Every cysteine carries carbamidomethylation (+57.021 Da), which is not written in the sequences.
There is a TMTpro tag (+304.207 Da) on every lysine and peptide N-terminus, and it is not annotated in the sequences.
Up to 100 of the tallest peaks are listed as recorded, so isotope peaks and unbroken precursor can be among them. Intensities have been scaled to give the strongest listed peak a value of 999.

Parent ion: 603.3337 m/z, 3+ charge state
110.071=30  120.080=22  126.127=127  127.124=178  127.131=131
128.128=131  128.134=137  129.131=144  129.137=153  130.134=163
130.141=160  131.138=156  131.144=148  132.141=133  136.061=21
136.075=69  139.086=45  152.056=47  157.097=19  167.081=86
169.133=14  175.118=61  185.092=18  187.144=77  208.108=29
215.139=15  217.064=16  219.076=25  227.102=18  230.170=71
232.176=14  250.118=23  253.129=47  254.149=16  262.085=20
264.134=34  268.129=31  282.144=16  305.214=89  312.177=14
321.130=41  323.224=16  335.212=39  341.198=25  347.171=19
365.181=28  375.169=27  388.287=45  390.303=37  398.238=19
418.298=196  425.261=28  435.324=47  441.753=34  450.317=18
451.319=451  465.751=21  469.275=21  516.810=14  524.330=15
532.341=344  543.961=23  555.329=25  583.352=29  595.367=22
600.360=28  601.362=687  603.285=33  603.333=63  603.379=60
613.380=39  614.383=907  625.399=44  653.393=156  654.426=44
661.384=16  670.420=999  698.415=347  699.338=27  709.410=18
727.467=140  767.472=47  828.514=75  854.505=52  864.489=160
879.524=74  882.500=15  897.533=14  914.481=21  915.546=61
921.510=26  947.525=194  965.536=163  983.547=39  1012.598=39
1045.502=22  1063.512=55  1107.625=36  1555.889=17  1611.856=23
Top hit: LNS[Phospho]PPSTIYK - firm, 99%
Chemical formula: C67[13C]14H133N14[15N]4O25P
Theoretical neutral mass: 1806.9778 Da
Precursor mass error: +0.8 ppm
Bond coverage: 9 of 9
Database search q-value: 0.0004
Residues the ladder does not order: none
Peaks accounted for: 126.13 -> reporter, 127.12 -> reporter, 127.13 -> reporter, 128.13 -> reporter, 128.13 -> reporter, 129.13 -> reporter, 129.14 -> reporter, 130.13 -> reporter, 130.14 -> reporter, 131.14 -> reporter, 131.14 -> reporter, 132.14 -> reporter, 136.08 -> immonium Y, 157.10 -> internal PS-CO, 167.08 -> internal PS-H2O, 185.09 -> internal PS, 187.14 -> internal TI-CO, 215.14 -> internal TI, 264.13 -> internal PPS-H2O, 282.14 -> internal PPS, 305.21 -> cleaved tag, 390.30 -> a1, 418.30 -> b1, 451.32 -> y1, 532.34 -> b2, 555.33 -> y7 2+, 601.36 -> b3-H3PO4, 603.33 -> p 3+, 614.38 -> y2, 698.42 -> b4-H3PO4, 699.34 -> b3, 727.47 -> y3, 828.51 -> y4, 882.50 -> b6-H3PO4, 897.53 -> y5-H2O, 915.55 -> y5, 983.55 -> b7-H3PO4, 1012.60 -> y6, 1063.51 -> b7-H2O

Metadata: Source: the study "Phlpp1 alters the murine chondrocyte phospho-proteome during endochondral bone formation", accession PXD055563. Sample source (organism): Mus musculus. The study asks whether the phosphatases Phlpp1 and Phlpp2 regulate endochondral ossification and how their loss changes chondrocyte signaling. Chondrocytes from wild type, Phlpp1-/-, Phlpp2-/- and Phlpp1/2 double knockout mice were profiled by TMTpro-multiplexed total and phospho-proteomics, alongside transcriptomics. The sample: material: chondrocytes; extract: phosphopeptide enriched (Fe-NTA); fraction: 07. Digestion: trypsin. Instrument of acquisition: Orbitrap Fusion Lumos.